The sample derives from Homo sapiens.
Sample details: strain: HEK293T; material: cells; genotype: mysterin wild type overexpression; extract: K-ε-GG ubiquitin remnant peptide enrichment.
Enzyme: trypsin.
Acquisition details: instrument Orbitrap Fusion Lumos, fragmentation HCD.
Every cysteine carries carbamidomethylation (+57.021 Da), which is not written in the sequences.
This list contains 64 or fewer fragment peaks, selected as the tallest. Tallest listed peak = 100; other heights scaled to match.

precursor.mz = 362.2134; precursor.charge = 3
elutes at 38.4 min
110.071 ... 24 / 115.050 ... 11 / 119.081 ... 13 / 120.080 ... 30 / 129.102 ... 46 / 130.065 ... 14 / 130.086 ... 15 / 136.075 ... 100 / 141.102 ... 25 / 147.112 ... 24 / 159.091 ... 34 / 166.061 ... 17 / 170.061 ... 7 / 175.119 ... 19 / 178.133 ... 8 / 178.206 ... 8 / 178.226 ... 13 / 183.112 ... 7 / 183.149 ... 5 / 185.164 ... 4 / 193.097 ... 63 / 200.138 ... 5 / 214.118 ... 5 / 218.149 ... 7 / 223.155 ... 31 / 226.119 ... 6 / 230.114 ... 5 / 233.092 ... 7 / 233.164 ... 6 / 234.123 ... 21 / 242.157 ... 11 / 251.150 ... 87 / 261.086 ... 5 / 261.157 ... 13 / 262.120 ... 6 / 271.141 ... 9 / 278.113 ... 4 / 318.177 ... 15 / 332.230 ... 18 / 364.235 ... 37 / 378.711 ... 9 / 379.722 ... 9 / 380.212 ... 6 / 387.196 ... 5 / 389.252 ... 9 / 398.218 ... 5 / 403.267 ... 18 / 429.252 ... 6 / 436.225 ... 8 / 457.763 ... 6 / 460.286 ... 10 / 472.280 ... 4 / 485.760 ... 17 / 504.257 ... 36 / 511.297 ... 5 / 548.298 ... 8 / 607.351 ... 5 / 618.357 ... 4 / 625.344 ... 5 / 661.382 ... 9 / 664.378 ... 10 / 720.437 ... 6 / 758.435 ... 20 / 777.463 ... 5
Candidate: LHIFNAK(+114.04)K
Estimated confidence: near certain, 99%
Monoisotopic mass: 1083.6189 Da; Intensity explained: 33%; Organism: Homo sapiens; Observed mass: 1083.618 Da; Residues the ladder does not order: L1-H2
Ion assignments: 251.150 b2; 129.102 y1-H2O; 364.235 b3; 223.155 a2; 120.080 imm(F); 147.112 y1; 110.071 imm(H); 130.086 y1-NH3; 460.286 y3; 389.252 y2; 398.218 internal HIF; 511.297 b4; 625.344 b5